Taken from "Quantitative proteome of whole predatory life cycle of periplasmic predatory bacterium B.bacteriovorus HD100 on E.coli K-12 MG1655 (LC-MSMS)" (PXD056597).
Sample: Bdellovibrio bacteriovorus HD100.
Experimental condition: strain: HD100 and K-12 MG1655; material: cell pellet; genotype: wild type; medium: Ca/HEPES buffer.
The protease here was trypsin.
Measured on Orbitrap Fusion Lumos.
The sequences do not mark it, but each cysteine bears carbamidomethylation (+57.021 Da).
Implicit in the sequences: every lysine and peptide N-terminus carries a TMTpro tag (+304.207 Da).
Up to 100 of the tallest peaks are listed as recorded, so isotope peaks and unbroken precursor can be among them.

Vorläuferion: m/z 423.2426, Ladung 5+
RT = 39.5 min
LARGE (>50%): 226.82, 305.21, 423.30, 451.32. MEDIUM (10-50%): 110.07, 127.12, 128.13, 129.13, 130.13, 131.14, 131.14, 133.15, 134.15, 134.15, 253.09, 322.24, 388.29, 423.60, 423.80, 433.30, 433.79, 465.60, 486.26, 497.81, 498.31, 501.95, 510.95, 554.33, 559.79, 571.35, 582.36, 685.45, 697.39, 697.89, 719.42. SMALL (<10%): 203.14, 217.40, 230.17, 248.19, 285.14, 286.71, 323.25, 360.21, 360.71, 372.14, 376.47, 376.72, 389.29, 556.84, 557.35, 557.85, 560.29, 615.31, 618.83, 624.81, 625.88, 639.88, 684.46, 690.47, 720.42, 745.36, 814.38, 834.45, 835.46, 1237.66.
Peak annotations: 110.07 [imm(H)] | 127.12 [tag reporter] | 128.13 [tag reporter] | 129.13 [tag reporter] | 130.13 [tag reporter] | 131.14 [tag reporter] | 131.14 [tag reporter] | 133.15 [tag reporter] | 134.15 [tag reporter] | 134.15 [tag reporter] | 253.09 [internal HD] | 285.14 [internal FH] | 305.21 [cleaved tag] | 360.21 [y3++] | 360.71 [y3++ M+1] | 451.32 [y1+] | 486.26 [y5++] | 497.81 [b3++] | 498.31 [b3++ M+1] | 510.95 [b7+++] | 559.79 [y6++] | 560.29 [y6++ M+1] | 571.35 [b4++] | 582.36 [y2+] | 615.31 [y7-H2O++] | 639.88 [b5++] | 697.39 [b6++] | 697.89 [b6++ M+1] | 719.42 [y3+] | 720.42 [y3+ M+1] | 834.45 [y4+] | 835.46 [y4+ M+1]
First choice: QKEFHDHMK 99%
PTMs: only the fixed ones
Formula: C76[13C]21H153N19[15N]6O24S
Theoretical neutral mass: 2111.1768 Da
Precursor mass error: -0.1 ppm
Bond coverage: 6 of 8
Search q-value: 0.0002
Source protein: MFS transporter (Bd2185, Q6ML38)
Protein positions: 139-147
Taxon: Bdellovibrio bacteriovorus
Precursor neutral mass: 2111.177 Da
Order taken from the database: Q1-E3